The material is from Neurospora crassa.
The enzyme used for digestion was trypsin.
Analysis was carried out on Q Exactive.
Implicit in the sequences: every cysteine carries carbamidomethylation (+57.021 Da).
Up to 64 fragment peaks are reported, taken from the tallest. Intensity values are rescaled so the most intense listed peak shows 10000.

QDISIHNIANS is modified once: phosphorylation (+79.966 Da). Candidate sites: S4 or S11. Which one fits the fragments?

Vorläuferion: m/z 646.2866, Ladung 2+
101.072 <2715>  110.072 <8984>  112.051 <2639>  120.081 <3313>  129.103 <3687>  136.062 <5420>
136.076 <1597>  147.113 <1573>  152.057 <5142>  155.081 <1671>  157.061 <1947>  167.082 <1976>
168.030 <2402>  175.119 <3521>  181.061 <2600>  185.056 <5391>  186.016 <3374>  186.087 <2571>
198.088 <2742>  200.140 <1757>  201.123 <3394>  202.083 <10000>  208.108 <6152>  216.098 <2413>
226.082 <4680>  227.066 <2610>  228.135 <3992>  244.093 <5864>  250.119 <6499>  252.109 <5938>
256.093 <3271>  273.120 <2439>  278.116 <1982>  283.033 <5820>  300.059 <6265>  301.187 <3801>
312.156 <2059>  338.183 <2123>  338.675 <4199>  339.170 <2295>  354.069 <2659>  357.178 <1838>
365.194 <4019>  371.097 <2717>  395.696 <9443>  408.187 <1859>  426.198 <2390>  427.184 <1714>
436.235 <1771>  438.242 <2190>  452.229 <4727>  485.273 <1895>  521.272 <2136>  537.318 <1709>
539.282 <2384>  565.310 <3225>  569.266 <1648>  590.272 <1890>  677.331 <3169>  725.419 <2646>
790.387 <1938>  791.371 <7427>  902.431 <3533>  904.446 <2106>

The modification lies on S11, hence QDISIHNIANS[+79.9663]. A modification at S11 accounts for y1+ at 186.016, y2+ at 300.059 and y3+ at 371.097, whereas one at S4 does not.

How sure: confident
Peak assignments: 186.016 -> y1+ | 300.059 -> y2+ | 371.097 -> y3+ | 244.093 -> b2+ | 357.178 -> b3+ | 202.083 -> y2-H3PO4+ | 283.033 -> y2-NH3+ | 273.120 -> y3-H3PO4+ | 354.069 -> y3-NH3+ | 226.082 -> b2-H2O+ | 227.066 -> b2-NH3+ | 339.170 -> b3-H2O+ | 426.198 -> b4-H2O+ | 427.184 -> b4-NH3+ | 539.282 -> b5-H2O+ | 677.331 -> b6-NH3+ | 338.675 -> b6-H2O++ | 790.387 -> b7-H2O+ | 791.371 -> b7-NH3+ | 395.696 -> b7-H2O++ | 904.446 -> b8-NH3+ | 101.072 -> a1+ | 216.098 -> a2+ | 186.087 -> AN internal | 200.140 -> NI-CO internal | 201.123 -> IS internal | 228.135 -> NI internal | 252.109 -> HN internal | 338.183 -> SIH internal | 365.194 -> IHN internal | 452.229 -> SIHN internal | 110.072 -> Imm-H